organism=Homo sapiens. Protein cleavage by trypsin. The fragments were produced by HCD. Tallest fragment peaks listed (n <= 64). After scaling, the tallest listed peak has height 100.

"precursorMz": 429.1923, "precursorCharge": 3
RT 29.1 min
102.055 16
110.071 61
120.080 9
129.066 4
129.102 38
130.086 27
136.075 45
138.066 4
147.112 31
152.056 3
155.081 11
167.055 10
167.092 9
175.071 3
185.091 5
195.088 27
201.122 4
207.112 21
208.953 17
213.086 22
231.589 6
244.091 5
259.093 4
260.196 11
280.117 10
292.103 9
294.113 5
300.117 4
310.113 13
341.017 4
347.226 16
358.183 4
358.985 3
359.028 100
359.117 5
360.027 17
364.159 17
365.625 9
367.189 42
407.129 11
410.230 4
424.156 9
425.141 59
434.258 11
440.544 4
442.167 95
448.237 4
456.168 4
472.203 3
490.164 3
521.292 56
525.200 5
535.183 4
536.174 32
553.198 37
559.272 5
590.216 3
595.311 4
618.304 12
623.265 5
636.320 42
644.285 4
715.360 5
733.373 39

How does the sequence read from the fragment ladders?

The precursor is at m/z 429.1923, its charge is 3+, and its neutral mass is 1284.555 Da.

y series read C-terminus first; origin at water plus a proton (19.018):
y1 147.112: +128.094 = K
y2 260.196: +113.084 = L/I
y3 347.226: +87.030 = S
y4 434.258: +87.032 = S
y5 521.292: +87.034 = S
y6 636.320: +115.028 = D
y7 733.373: +97.053 = P
Delta mass, final y ion to intact peptide (MH+): 552.19 = an open gap

b ions in order from the N-terminus, measured from a proton (1.007):
b2 195.088: +194.081 = a gap that may be G + H (this step gives no order)
b3 310.113: +115.025 = D
b4 425.141: +115.028 = D
b5 553.198: +128.057 = Q

What the steps support is [gap 194.081]DDQPDSSSLK; they leave the rest open. L is written for L/I.

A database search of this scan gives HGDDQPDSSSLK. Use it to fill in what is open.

The gap of 194.081 is HG, calculated 194.080.
The whole peptide comes to 1284.558 Da, against 1284.555 measured.

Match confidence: 0.99
Identified fragments: immonium H (110.07), y1-H2O (129.10), y1-NH3 (130.09), y1 (147.11), a2 (167.09), int SS (175.07), int PD-CO (185.09), b2 (195.09), int SL (201.12), int PD (213.09), int DQ (244.09), y2 (260.20), b3-H2O (292.10), int PDS (300.12), b3 (310.11), y3 (347.23), y7-H2O²⁺ (358.18), int DDQ (359.12), y7²⁺ (367.19), b4-H2O (407.13), b4 (425.14), y4 (434.26), int DDQP (456.17), y5 (521.29), a5 (525.20), b5-H2O (535.18), b5-NH3 (536.17), b5 (553.20), y6-H2O (618.30), y6 (636.32), y7-H2O (715.36), y7 (733.37)